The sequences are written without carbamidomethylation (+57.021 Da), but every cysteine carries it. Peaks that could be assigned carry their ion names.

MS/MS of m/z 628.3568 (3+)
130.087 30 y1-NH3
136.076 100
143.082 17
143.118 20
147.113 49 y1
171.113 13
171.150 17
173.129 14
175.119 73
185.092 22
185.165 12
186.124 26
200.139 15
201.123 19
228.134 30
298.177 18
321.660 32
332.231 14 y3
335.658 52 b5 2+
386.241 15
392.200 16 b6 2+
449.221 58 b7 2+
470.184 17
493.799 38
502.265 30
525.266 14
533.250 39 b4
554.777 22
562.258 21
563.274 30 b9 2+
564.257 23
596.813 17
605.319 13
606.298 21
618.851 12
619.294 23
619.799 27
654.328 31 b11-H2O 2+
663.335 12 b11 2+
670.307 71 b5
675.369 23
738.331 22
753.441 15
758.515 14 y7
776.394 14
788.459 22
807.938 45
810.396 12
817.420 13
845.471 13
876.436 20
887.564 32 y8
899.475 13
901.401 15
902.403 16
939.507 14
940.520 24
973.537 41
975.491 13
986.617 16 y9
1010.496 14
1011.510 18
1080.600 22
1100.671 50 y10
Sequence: RDFNHINVELSLLGKK
Reliability: firm
Alternatives: n/a
Chemical formula: C84H139N25O24 | Calculated mass: 1882.0425 Da | Bonds covered: 9 of 15 | Source protein: Large ribosomal subunit protein uL6 (RPL9, P32969) | Taxon: Homo sapiens | Measured neutral mass: 1882.049 Da | Stretches of unproven order: R1-N4, L10-S11, G14-K15

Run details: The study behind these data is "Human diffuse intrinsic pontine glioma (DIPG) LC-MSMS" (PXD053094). The specimen is from Homo sapiens. Recorded for this sample: material: anti-Flag immunoprecipitate from whole-cell lysate; extract: Flag affinity pull-down, SDS-PAGE gel bands. Protein cleavage by trypsin. Measured on Q Exactive HF (HCD).